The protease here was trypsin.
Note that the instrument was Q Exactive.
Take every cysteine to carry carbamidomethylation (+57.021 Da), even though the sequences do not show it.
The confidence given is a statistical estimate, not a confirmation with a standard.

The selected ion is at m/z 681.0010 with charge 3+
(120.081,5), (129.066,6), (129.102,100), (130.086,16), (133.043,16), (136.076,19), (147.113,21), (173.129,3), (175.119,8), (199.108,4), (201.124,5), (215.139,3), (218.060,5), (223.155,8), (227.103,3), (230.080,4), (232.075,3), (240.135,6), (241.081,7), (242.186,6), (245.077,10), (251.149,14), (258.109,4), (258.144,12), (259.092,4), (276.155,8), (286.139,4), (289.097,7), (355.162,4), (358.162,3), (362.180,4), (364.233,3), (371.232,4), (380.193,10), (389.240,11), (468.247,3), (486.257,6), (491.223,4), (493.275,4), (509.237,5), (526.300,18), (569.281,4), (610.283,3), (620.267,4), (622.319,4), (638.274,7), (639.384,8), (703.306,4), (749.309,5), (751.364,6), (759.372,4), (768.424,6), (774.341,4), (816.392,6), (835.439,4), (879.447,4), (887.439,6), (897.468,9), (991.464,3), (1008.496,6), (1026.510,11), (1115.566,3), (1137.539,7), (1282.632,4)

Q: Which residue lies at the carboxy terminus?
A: K, that is, lysine.

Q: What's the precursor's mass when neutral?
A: Taking the proton mass 1.00728 off the m/z and then multiplying by 3 gives 2039.981 Da.

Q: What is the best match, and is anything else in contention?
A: LKEDLCGAQEEELHIEK (prob. 99%)

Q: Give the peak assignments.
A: 129.102 = y1-H2O; 147.113 = y1; 526.300 = y4; 130.086 = y1-NH3; 133.043 = Imm-C(cam); 258.144 = y2-H2O; 389.240 = y3; 1026.510 = y8; 380.193 = b6++; 897.468 = y7; 639.384 = y5; 276.155 = y2; 1137.539 = y9-NH3; 289.097 = internal CGA; 242.186 = b2; 887.439 = b8; 768.424 = y6; 816.392 = b7; 486.257 = b4; 1008.496 = y8-H2O; 509.237 = internal EELH; 371.232 = b3; 569.281 = y9-NH3++; 1282.632 = y11; 493.275 = internal ELHI; 759.372 = b6; 364.233 = internal LHI; 358.162 = internal EDL; 468.247 = b4-H2O

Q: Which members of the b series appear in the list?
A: b2, b3, b4, b6, b7 and b8.

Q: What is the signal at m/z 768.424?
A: The ion at m/z 768.424 is y6, corresponding to the last 6 residues (ELHIEK), charge 1+.

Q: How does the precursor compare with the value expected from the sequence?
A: The m/z calculates to 681.0017, so the error is -1.1 ppm.